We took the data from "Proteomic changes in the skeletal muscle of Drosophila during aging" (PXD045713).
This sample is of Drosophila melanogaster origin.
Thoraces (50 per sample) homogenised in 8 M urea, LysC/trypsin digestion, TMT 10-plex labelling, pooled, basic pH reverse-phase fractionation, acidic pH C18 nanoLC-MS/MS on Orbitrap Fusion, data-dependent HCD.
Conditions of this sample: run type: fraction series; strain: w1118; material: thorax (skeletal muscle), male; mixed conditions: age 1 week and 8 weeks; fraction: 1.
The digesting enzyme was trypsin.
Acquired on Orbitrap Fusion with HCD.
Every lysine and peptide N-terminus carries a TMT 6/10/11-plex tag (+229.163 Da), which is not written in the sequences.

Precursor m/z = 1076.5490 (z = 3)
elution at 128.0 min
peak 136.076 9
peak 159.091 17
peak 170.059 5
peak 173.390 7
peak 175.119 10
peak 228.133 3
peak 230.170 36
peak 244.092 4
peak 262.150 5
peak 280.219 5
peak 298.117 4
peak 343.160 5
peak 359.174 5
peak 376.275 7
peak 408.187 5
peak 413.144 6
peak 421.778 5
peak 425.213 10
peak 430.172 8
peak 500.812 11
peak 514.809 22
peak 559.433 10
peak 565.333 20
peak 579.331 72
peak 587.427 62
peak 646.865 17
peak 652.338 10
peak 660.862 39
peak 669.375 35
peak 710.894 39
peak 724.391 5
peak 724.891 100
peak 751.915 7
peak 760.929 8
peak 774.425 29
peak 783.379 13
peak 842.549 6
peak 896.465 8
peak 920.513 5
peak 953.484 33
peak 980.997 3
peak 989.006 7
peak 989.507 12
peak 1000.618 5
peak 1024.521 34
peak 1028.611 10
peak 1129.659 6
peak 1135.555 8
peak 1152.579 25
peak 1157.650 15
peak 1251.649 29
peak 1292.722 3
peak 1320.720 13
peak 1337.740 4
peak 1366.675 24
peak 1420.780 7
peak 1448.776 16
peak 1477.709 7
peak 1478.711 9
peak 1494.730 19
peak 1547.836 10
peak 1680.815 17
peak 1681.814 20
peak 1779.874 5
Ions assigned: Imm-Y at 136.076, Imm-W at 159.091, y1 at 175.119, QV internal at 228.133, intact tag at 230.170, QD internal at 244.092, y2 at 262.150, QDV internal at 343.160, LMN internal at 359.174, y3-NH3 at 408.187, b4++ at 421.778, y3 at 425.213, WQD internal at 430.172, b6++ at 514.809, a1 at 559.433, b7++ at 579.331, b1 at 587.427, y5 at 652.338, b8++ at 660.862, b9++ at 724.891, b10++ at 774.425, y6 at 783.379, b4 at 842.549, y7 at 896.465, y8 at 953.484, b13++ at 989.006, b13++ M+1 at 989.507, a6 at 1000.618, y9 at 1024.521, b6 at 1028.611, a7 at 1129.659, y10-NH3 at 1135.555, y10 at 1152.579, b7 at 1157.650, y11 at 1251.649, a8 at 1292.722, b8 at 1320.720, y12 at 1366.675, a9 at 1420.780, b9 at 1448.776, y13-NH3 at 1477.709, y13-NH3 M+1 at 1478.711, y13 at 1494.730, b10 at 1547.836, y14 at 1680.815, y14 M+1 at 1681.814, y15 at 1779.874
Assignment: KPSAGEEYQVWQDVQAGLMNIYSR - fairly high
Calculated monoisotopic mass: 3226.6487 Da; Explained intensity: 82%; Bonds covered: 19 of 23; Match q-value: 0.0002; Residues the ladder does not order: P2-A4, G5-E6, N20-I21